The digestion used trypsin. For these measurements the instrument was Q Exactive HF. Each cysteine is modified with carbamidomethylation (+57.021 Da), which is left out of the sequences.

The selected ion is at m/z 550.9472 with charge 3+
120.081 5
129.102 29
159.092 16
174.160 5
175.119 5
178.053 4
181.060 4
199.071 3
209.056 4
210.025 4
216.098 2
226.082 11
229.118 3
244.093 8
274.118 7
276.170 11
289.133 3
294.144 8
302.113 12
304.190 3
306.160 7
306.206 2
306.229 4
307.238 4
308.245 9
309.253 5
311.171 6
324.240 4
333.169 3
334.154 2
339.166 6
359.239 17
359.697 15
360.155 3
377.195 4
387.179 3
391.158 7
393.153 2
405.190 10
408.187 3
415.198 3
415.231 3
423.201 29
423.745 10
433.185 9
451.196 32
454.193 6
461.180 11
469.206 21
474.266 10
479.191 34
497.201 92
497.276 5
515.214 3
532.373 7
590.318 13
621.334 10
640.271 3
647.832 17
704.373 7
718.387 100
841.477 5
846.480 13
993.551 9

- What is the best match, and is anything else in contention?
  ENLDWFKPFDLAR
Confidence: almost certain

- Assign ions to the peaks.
  175.12 [y1] | 359.24 [y3] | 474.27 [y4] | 621.33 [y5] | 311.17 [y5(2+)] | 718.39 [y6] | 359.70 [y6(2+)] | 846.48 [y7] | 423.75 [y7(2+)] | 993.55 [y8] | 497.28 [y8(2+)] | 590.32 [y9(2+)] | 647.83 [y10(2+)] | 704.37 [y11(2+)] | 244.09 [b2] | 415.23 [y7-NH3(2+)] | 226.08 [b2-H2O] | 339.17 [b3-H2O] | 454.19 [b4-H2O] | 640.27 [b5-H2O] | 216.10 [a2] | 229.12 [internal LD] | 274.12 [internal DW-CO] | 276.17 [internal FK] | 302.11 [internal DW] | 306.16 [internal WF-CO] | 334.15 [internal WF] | 360.16 [internal PFD] | 415.20 [internal LDW] | 120.08 [imm(F)] | 159.09 [imm(W)]

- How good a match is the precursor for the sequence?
  Calc. m/z 550.9473, error -0.3 ppm.